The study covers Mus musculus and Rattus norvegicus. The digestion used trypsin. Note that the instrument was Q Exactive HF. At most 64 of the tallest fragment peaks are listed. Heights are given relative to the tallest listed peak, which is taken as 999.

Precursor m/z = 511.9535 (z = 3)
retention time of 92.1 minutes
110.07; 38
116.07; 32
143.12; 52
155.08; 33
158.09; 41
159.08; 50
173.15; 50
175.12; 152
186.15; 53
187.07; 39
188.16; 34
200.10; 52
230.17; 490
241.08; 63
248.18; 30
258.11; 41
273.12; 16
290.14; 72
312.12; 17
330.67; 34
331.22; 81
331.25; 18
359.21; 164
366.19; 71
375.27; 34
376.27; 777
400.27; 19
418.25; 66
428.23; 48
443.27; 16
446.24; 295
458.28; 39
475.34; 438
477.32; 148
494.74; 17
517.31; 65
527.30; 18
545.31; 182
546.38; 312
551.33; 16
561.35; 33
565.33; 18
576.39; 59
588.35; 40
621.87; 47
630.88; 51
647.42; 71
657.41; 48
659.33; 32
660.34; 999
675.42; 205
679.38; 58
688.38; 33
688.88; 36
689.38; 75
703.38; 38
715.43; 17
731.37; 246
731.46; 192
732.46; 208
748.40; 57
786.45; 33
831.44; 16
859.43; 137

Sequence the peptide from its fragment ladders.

The neutral mass of the precursor (m/z 511.9535, 3+) is 1532.839 Da.

The y ladder begins at 19.018 (water plus a proton) and is read from the C-terminus:
y1 376.27: +357.25 = K(+229.16)
y2 475.34: +99.07 = V
y3 546.38: +71.04 = A
y4 675.42: +129.04 = E
The gap from the last y ion to the whole peptide (MH+) is 858.43, which corresponds to a gap that this step does not resolve

From a start of one proton (1.007), the b ions read from the N-terminal end:
b1 359.21: +358.20 = E with the terminal +229.16
b2 446.24: +87.03 = S
b3 545.31: +99.07 = V
b4 660.34: +115.03 = D
b5 731.37: +71.03 = A
b6 859.43: +128.06 = Q

The peptide matched here is [TMT6plex]-ESVDAQEAVK[TMT6plex]; its mass is calculated as 1532.845 Da.

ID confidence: almost certain
Explained peaks: 660.34 -> b4; 376.27 -> y1; 230.17 -> whole tag; 475.34 -> y2; 546.38 -> y3; 446.24 -> b2; 731.37 -> b5; 675.42 -> y4; 545.31 -> b3; 359.21 -> b1; 859.43 -> b6; 331.22 -> a1; 418.25 -> a2; 517.31 -> a3; 200.10 -> AQ internal; 159.08 -> DA-CO internal; 428.23 -> b2-H2O; 657.41 -> y4-H2O; 258.11 -> QE internal; 187.07 -> DA internal; 703.38 -> a5; 786.45 -> y5-NH3; 527.30 -> b3-H2O; 831.44 -> a6